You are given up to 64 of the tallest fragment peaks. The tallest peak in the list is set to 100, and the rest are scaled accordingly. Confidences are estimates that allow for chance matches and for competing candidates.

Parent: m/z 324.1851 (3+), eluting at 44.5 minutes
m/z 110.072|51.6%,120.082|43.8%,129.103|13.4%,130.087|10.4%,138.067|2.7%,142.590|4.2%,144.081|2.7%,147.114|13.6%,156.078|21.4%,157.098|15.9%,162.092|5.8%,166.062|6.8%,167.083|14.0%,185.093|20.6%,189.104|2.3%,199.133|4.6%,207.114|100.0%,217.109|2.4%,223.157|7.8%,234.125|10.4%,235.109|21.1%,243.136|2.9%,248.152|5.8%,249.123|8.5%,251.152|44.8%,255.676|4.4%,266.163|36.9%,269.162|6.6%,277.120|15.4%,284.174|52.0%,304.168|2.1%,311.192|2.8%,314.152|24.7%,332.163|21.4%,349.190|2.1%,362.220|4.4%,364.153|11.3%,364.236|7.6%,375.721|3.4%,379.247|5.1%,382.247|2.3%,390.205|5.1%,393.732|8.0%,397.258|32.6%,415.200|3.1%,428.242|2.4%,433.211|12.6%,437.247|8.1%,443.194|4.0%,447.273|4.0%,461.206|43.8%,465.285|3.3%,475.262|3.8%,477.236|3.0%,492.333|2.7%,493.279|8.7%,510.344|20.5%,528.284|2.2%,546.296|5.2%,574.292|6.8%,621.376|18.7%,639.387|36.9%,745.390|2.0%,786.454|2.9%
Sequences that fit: {"PSFELLHK": 0.99}
Modified residues: none
Molecular formula: C46H71N11O12
Intensity explained: 89%
Cleavages seen: 7 of 7
Source protein: DNA damage-binding protein 1 (DDB1, Q16531)
Measured neutral mass: 969.533 Da
Fragment ions: 207.114 = internal SF-CO; 284.174 = y2; 110.072 = imm(H); 251.152 = internal LH; 120.082 = imm(F); 461.206 = b4; 266.163 = y2-H2O; 639.387 = y5; 397.258 = y3; 314.152 = b3-H2O; 332.163 = b3; 235.109 = internal SF; 185.093 = b2; 510.344 = y4; 621.376 = y5-H2O; 157.098 = a2; 277.120 = internal FE; 167.083 = b2-H2O; 147.114 = y1; 129.103 = y1-H2O; 433.211 = a4; 364.153 = internal SFE; 130.087 = y1-NH3; 493.279 = internal ELLH; 249.123 = internal FE-CO; 437.247 = y7 2+; 393.732 = y6 2+; 223.157 = internal LH-CO; 364.236 = internal LLH; 574.292 = b5; 546.296 = a5; 379.247 = y3-H2O; 390.205 = internal FEL; 199.133 = y3 2+; 255.676 = y4 2+; 142.590 = y2 2+; 443.194 = b4-H2O; 477.236 = internal SFEL; 786.454 = y6; 243.136 = internal EL; 311.192 = y5-H2O 2+; 492.333 = y4-H2O; 428.242 = y7-H2O 2+; 304.168 = a3

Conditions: Material from Homo sapiens was analysed. Fragmented using HCD.